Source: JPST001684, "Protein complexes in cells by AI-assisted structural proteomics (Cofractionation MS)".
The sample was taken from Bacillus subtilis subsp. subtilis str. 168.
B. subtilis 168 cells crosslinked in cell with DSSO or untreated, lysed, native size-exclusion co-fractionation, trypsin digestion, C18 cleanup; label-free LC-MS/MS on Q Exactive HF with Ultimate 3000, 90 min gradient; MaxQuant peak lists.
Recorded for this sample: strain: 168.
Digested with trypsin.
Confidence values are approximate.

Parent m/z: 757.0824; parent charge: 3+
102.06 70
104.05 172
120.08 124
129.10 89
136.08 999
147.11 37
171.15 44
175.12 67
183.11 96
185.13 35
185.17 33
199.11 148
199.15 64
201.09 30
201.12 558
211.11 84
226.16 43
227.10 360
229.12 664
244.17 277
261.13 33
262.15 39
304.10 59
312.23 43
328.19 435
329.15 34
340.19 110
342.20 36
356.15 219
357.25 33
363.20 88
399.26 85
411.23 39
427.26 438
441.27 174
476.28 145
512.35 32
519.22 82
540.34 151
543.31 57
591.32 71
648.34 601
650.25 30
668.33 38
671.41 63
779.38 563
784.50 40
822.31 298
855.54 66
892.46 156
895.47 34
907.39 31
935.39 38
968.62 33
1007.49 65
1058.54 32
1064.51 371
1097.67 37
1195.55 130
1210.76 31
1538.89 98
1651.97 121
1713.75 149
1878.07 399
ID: EVYPELAEQLELAIKGELPK
Probability correct: 0.99
Modified residues: none | Precursor mass error: +0.0 ppm | Bond coverage: 14 of 19 | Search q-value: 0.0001 | Protein: Transketolase (tkt, P45694) | Residues: 320-339 | Neutral mass: 2268.225 Da
Ions assigned: 102.06 is a1, 129.10 is y1-H2O, 136.08 is immonium Y, 147.11 is y1, 201.12 is a2, 211.11 is b2-H2O, 226.16 is y2-H2O, 229.12 is b2, 244.17 is y2, 329.15 is int AEQ, 340.19 is int PEL, 357.25 is y3, 411.23 is int PELA, 427.26 is int LELA, 543.31 is y5, 668.33 is int PELAEQ, 671.41 is y6, 784.50 is y7, 855.54 is y8, 968.62 is y9, 1097.67 is y10, 1210.76 is y11, 1538.89 is y14, 1651.97 is y15, 1878.07 is y17